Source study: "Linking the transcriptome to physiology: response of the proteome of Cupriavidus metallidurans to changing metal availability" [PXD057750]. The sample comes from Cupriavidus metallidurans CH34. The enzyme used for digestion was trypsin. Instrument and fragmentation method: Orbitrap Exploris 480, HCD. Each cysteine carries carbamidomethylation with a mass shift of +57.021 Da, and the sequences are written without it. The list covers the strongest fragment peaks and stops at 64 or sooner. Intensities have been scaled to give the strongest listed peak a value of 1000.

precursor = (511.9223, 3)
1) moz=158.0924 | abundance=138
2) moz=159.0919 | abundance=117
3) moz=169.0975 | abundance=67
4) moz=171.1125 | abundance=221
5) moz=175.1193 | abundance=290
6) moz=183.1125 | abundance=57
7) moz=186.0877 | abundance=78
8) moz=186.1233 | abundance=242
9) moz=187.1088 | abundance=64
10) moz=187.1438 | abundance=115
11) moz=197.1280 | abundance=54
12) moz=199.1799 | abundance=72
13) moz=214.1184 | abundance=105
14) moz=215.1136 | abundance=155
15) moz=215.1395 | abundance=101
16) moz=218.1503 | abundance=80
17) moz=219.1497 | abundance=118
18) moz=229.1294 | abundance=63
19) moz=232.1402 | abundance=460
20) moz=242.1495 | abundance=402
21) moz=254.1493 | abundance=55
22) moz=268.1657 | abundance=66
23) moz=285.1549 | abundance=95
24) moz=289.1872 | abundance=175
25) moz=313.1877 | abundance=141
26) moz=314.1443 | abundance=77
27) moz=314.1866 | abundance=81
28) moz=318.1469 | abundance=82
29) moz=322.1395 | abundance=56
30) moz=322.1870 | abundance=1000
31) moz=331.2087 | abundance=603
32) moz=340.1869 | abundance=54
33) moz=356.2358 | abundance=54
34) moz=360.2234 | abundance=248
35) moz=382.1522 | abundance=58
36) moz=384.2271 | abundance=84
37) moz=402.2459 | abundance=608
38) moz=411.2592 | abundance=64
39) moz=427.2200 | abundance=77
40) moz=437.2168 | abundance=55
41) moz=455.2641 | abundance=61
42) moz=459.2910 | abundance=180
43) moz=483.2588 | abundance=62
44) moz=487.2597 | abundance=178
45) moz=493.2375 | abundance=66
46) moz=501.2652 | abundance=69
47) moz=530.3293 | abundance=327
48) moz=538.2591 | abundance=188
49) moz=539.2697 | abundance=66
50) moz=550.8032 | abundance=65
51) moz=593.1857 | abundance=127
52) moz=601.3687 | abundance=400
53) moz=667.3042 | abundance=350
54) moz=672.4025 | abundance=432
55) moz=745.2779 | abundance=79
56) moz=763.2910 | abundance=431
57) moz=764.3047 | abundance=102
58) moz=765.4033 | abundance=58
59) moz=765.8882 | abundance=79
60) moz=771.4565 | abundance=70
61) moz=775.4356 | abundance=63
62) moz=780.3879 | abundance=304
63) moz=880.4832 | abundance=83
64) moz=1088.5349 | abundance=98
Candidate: VAM(ox)GSADDVAAAVAAAK (prob. 0.99)
Modifications: oxidation on M3
Elemental formula: C63H108N18O24S
Theoretical neutral mass: 1532.7505 Da
Precursor mass error: -3.5 ppm
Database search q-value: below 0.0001
Precursor neutral mass: 1532.745 Da
Residues the ladder does not order: V1-A2, G4-A6, A16-K17
Peak labels: 672.4025 y8, 763.2910 b8, 242.1495 internal-VAA, 601.3687 y7, 530.3293 y6, 360.2234 y4, 171.1125 b2, 459.2910 y5, 289.1872 y3, 313.1877 internal-VAAA, 214.1184 internal-AAA, 318.1469 b3, 218.1503 y2, 745.2779 b8-H2O, 501.2652 y11(2+), 254.1493 b3-CH4SO